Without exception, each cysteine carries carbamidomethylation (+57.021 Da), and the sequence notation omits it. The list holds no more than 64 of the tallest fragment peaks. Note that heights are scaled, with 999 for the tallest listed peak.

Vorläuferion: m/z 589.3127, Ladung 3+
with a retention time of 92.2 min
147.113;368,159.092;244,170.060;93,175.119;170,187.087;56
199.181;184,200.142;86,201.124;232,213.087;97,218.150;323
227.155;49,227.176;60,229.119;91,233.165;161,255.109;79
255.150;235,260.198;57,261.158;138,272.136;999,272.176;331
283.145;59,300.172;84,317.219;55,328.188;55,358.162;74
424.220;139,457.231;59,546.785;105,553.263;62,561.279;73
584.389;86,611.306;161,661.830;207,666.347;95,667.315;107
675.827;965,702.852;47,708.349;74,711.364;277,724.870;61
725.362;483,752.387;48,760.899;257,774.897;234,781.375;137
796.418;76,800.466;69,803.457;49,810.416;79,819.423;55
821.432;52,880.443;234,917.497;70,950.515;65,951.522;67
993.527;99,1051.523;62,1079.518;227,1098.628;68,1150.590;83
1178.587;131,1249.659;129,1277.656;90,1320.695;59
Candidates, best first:
#1 RN[Deamidated]AFAFLRDEEVVAK, 99%
Modifications: deamidation on N2
Chemical formula: C79H124N22O24
Theoretical neutral mass: 1764.9159 Da
Intensity explained: 48%
Bond coverage: 10 of 14
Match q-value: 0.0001
Taxon: Fusobacterium nucleatum
Precursor neutral mass: 1764.916 Da
Marked peaks: 147.113 y1; 201.124 y2-NH3; 218.150 y2; 229.119 int EV; 255.109 b2-NH3; 272.136 b2; 317.219 y3; 328.188 int EVV; 358.162 int EEV; 457.231 int EEVV; 546.785 b9++; 561.279 b5; 611.306 b10++; 667.315 b11-NH3++; 675.827 b11++; 708.349 b6; 725.362 b12++; 774.897 b13++; 796.418 y14-H2O++; 810.416 b14++; 821.432 b7

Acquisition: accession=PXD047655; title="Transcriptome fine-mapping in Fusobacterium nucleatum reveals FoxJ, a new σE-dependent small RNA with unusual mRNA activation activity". Sample species: Fusobacterium nucleatum subsp. nucleatum ATCC 23726. Sample conditions: strain: ATCC 23726; material: cells; genome: NZ_CP028109.1. Digest: trypsin. For these measurements the instrument was Orbitrap Fusion and fragmentation was done by HCD.